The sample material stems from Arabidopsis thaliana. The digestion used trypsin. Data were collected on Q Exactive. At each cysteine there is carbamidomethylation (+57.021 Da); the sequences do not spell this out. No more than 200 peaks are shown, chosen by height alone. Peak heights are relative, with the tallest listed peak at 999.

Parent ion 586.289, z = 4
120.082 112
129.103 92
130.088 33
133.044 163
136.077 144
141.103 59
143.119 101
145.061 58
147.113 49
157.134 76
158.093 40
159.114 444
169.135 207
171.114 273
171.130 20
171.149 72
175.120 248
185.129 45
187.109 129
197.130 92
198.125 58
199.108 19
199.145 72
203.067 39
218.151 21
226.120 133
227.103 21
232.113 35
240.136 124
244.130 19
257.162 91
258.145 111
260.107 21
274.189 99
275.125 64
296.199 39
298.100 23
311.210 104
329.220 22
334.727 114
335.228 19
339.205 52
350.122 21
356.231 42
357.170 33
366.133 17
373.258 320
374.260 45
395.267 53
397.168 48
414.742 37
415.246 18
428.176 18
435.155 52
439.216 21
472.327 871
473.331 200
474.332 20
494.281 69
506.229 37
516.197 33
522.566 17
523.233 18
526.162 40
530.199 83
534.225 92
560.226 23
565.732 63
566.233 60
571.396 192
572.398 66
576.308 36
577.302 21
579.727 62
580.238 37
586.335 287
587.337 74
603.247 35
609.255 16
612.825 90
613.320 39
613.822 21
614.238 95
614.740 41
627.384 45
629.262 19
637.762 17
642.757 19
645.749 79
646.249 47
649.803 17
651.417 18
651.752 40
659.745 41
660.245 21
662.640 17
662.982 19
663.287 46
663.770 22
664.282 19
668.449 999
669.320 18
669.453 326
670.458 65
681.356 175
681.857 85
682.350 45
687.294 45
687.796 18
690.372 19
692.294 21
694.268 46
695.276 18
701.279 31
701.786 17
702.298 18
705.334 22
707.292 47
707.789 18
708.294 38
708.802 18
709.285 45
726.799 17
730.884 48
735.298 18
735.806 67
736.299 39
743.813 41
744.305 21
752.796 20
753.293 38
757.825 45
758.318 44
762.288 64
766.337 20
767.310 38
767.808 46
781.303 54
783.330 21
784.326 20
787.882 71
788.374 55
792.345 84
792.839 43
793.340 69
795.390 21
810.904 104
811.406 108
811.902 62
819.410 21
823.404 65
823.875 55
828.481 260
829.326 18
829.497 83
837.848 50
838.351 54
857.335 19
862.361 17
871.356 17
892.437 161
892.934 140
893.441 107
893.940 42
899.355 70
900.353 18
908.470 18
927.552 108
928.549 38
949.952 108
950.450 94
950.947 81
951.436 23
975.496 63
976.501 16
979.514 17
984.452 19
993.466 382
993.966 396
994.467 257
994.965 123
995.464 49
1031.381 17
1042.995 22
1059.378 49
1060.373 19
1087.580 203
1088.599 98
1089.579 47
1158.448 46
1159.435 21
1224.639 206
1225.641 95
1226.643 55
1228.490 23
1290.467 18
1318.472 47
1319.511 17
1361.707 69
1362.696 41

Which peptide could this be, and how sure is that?
  LGSVSDYCVHHCVCPVVVVR, confident

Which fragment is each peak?
  133.044 Imm-C(cam)
  136.077 Imm-Y
  143.119 a2
  145.061 internal-GS
  158.093 y1-NH3
  159.114 internal-SV-CO
  169.135 internal-PV-CO
  171.114 b2
  171.149 internal-VV-CO
  175.120 y1
  187.109 internal-SV
  197.130 internal-PV
  199.145 internal-VV
  203.067 internal-SD
  226.120 internal-GSV-H2O
  232.113 internal-CV-CO
  240.136 b3-H2O
  244.130 internal-GSV
  257.162 y2-NH3
  258.145 b3
  260.107 internal-CV
  274.189 y2
  275.125 internal-HH
  296.199 internal-PVV
  298.100 internal-HC
  334.727 y6^2
  335.228 y6^2+i
  339.205 b4-H2O
  356.231 y3-NH3
  366.133 internal-SDY
  373.258 y3
  374.260 y3+i
  395.267 internal-PVVV
  397.168 internal-CVH
  414.742 y7^2
  415.246 y7^2+i
  435.155 internal-HHC
  472.327 y4
  473.331 y4+i
  474.332 y4+2i
  526.162 internal-SDYC
  534.225 internal-CVHH
  571.396 y5
  572.398 y5+i
  612.825 y10^2
  651.417 y6-NH3
  668.449 y6
  669.453 y6+i
  670.458 y6+2i
  681.356 y11^2
  681.857 y11^2+i
  730.884 y12^2
  810.904 y13^2
  811.406 y13^2+i
  811.902 y13^2+2i
  828.481 y7
  837.848 b14^2
  838.351 b14^2+i
  892.437 y14^2
  892.934 y14^2+i
  893.441 y14^2+2i
  893.940 y14^2+3i
  927.552 y8
  928.549 y8+i
  949.952 y15^2
  950.450 y15^2+i
  950.947 y15^2+2i
  984.452 y16-H2O^2
  993.466 y16^2
  993.966 y16^2+i
  994.467 y16^2+2i
  994.965 y16^2+3i
  1042.995 y17^2
  1087.580 y9
  1224.639 y10
  1225.641 y10+i
  1226.643 y10+2i
  1361.707 y11

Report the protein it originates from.
Universal stress protein PHOS32 (PHOS32, Q8VYN9), residues 184 to 203; number of other genes with the same peptide: 3.

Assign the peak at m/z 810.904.
The ion observed at m/z 810.904 is y13^2. It represents the last 13 residues (CVHHCVCPVVVVR), charge 2+.

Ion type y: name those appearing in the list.
y1, y2, y3, y4, y5, y6, y7, y8, y9, y10, y11, y12, y13, y14, y15, y16 and y17.

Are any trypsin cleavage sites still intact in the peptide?
Zero missed sites.